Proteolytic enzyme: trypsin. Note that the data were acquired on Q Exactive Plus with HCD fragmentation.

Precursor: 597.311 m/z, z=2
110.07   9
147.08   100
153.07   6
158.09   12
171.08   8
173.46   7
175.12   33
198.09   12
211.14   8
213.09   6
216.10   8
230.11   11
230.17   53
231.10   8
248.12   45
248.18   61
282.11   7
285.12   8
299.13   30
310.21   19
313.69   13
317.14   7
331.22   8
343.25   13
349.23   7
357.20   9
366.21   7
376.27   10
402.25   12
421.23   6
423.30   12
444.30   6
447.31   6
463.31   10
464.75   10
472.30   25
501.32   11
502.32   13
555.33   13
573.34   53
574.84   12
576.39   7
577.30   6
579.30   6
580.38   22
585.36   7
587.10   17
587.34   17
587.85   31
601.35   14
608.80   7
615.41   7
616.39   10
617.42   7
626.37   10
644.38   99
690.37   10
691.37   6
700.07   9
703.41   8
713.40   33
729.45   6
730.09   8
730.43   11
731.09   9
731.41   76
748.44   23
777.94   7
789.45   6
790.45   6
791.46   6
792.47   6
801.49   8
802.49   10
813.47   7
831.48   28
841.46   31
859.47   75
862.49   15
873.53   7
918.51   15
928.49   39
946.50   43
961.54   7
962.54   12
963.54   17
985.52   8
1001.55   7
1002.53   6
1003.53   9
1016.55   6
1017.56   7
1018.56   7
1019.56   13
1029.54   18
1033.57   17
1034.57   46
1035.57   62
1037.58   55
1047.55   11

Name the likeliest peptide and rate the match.
[TMT6plex]-LETASQSTQ (very strong, 99%)

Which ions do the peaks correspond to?
147.08 is y1; 230.11 is y2-H2O; 230.17 is intact tag; 231.10 is y2-NH3; 248.12 is y2; 317.14 is y3-H2O; 343.25 is b1; 444.30 is a2; 472.30 is b2; 555.33 is b3-H2O; 573.34 is b3; 616.39 is a4; 626.37 is b4-H2O; 644.38 is b4; 703.41 is a5; 713.40 is b5-H2O; 731.41 is b5; 831.48 is a6; 841.46 is b6-H2O; 859.47 is b6; 918.51 is a7; 928.49 is b7-H2O; 946.50 is b7; 1019.56 is a8; 1029.54 is b8-H2O; 1047.55 is b8

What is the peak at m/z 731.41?
Assignment for m/z 731.41: b5, i.e. the first 5 residues (LETAS), charge 1+.

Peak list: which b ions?
b1, b2, b3, b4, b5, b6, b7 and b8.

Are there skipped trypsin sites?
Count: 0.